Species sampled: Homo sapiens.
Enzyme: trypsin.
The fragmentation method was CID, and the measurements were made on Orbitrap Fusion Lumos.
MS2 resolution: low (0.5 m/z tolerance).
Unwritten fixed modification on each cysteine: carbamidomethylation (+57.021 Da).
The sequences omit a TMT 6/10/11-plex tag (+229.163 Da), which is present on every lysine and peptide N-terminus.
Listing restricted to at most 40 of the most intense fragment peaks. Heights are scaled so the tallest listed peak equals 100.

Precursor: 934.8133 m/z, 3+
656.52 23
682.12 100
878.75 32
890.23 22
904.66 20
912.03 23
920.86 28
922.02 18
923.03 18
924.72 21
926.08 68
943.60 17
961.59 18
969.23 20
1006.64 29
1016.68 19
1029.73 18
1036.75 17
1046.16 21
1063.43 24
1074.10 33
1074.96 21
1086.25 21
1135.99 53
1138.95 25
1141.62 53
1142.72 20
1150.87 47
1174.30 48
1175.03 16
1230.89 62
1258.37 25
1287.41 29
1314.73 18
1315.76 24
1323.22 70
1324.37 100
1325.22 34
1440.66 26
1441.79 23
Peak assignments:
* 682.12 = y9++
* 1074.10 = y16++
* 1138.95 = y17++ +E
* 1174.30 = y18++ +A
* 1230.89 = y19++ +L
* 656.52 = b4
* 961.59 = b7 +MSS
* 1440.66 = b11
* 1029.73 = b14++ +MEK
* 1086.25 = b15++ +L
* 1150.87 = b16++ +E
* 1258.37 = b18++ +TN
* 1314.73 = b19++ +L
* 943.60 = b7-H2O
* 1141.62 = b16-H2O++
* 1441.79 = b11 13C
What it could be:
* LLAEMSSFCGDMEKLETNLR: 99%
Modified residues: only the fixed ones; Formula: C114[13C]8H202N28[15N]2O38S3; Monoisotopic mass: 2801.4168 Da; Cleavages seen: 11 of 19; Taxon: Homo sapiens